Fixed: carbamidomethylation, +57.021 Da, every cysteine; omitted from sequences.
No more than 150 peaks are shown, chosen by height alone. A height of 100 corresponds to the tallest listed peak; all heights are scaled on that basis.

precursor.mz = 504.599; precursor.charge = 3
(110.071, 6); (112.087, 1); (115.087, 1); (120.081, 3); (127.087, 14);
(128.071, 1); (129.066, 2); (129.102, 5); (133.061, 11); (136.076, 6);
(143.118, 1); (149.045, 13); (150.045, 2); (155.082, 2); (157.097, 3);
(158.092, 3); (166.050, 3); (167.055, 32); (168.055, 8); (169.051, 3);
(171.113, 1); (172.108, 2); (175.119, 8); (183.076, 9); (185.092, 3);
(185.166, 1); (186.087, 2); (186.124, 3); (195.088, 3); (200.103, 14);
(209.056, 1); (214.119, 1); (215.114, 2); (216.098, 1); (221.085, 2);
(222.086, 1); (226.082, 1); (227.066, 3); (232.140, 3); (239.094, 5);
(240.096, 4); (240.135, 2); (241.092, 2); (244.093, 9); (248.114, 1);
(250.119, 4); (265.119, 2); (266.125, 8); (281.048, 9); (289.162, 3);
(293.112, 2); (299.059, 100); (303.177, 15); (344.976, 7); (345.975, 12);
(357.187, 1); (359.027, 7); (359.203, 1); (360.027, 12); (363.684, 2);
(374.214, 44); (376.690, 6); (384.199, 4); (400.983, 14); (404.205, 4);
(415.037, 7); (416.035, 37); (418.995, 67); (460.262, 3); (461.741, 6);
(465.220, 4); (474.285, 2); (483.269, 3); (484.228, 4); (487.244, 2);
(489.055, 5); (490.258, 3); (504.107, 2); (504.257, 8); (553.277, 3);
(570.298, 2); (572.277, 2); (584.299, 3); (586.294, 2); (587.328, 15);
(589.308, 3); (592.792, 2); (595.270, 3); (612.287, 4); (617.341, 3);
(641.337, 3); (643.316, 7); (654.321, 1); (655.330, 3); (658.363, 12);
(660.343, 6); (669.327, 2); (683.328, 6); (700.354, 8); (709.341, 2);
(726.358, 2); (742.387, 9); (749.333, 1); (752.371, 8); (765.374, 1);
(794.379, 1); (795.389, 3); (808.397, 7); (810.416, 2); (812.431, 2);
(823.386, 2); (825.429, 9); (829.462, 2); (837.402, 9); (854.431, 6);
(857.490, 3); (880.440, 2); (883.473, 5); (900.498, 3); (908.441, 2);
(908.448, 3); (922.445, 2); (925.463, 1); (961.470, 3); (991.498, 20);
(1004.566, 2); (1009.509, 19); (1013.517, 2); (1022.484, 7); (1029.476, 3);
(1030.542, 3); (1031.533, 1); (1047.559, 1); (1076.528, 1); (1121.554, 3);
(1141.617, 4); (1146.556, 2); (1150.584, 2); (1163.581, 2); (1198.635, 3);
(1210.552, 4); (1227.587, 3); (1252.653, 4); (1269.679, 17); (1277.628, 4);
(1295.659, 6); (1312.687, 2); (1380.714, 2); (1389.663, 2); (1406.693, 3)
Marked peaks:
ion	m/z
immonium H	110.07
immonium R-17	112.09
immonium F	120.08
y1-17	158.09
a2	172.11
y1	175.12
b2-17	183.08
b2	200.10
y2-17	215.11
y2	232.14
internal-AGH	266.13
y3	303.18
y4-17	357.19
y4	374.21
b5	465.22
y6-17	570.30
y11-17^2	584.30
y6	587.33
b6	612.29
y7-17	641.34
a7	655.33
y7	658.36
b7	683.33
y8-17	812.43
y8	829.46
b8-17	837.40
b8	854.43
y9-17	883.47
y9	900.50
b9-17	908.44
b9	925.46
b10-17	1022.48
y10-17	1030.54
y10	1047.56
b11-17	1121.55
y13-17	1295.66
y13	1312.69
Best candidate: AQAGHFAK(+43.01)ANVAAGR [fairly high]
PTMs: carbamylation on K8; Calculated mass: 1510.7753 Da; From protein: Large ribosomal subunit protein uL3 (rplC, Q9HWD5); Location: 64-78; Organism: Pseudomonas aeruginosa; Observed mass: 1510.775 Da; Order taken from the database: A1-Q2, A3-H5, N10-V11

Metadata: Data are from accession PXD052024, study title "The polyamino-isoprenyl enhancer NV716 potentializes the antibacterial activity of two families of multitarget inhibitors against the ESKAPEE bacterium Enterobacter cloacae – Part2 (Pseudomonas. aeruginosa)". The sample analysed here came from Pseudomonas aeruginosa BWHPSA046. Experimental condition: strain: PAO1; material: total cell lysate; extract: streptavidin enrichment of desthiobiotin-clicked proteins. The protein sample was treated with trypsin for digestion. Instrument | Q Exactive Plus. These are deconvoluted peaks, so an ion of higher charge, the precursor included, can appear at its 1+ m/z.